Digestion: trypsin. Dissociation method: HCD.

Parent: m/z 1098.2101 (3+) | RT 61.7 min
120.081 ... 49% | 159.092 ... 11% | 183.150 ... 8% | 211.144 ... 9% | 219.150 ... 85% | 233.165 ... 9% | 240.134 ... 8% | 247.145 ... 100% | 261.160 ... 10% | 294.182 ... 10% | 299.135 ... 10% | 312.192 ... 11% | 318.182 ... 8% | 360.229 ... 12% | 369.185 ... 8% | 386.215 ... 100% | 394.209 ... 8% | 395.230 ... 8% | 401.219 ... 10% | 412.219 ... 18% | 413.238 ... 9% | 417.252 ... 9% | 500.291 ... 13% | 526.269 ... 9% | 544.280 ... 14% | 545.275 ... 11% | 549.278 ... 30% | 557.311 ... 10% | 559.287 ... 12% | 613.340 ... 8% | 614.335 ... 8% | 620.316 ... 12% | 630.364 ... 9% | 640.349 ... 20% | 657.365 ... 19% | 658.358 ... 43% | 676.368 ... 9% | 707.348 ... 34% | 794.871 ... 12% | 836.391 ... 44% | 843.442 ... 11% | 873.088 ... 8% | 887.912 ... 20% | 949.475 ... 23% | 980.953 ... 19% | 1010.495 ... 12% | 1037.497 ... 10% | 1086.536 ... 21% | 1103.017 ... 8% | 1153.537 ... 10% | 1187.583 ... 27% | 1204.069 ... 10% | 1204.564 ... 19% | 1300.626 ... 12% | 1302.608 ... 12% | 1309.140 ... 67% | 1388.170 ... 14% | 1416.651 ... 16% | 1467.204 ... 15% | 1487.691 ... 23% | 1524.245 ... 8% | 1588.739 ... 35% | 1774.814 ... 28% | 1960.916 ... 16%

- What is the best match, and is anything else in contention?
  1. VFLGTGTPLTTMLWWTANDTHIESAYPGGR	99%

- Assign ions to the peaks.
  120.081: imm F, 159.092: imm W, 183.150: internal PL-CO, 211.144: internal PL, 219.150: a2, 233.165: internal FL-CO, 247.145: b2, 261.160: internal FL, 294.182: internal TPL-H2O, 312.192: internal TPL, 318.182: internal FLG, 360.229: b3, 369.185: y4-NH3, 386.215: y4, 413.238: internal TPLT, 417.252: b4, 500.291: b5-H2O, 544.280: internal PLTTM, 549.278: y5, 557.311: b6-H2O, 620.316: y6, 657.365: internal PLTTML, 658.358: b7-H2O, 676.368: b7, 707.348: y7, 794.871: y15(2+), 836.391: y8, 887.912: y16(2+), 949.475: y9, 980.953: y17(2+), 1037.497: y18(2+), 1086.536: y10, 1103.017: y19(2+), 1153.537: y20(2+), 1187.583: y11, 1204.069: y21(2+), 1204.564: y21(2+) 13C, 1300.626: y23-NH3(2+), 1302.608: y12, 1309.140: y23(2+), 1388.170: y25(2+), 1416.651: y13, 1467.204: y27(2+), 1487.691: y14, 1588.739: y15, 1774.814: y16, 1960.916: y17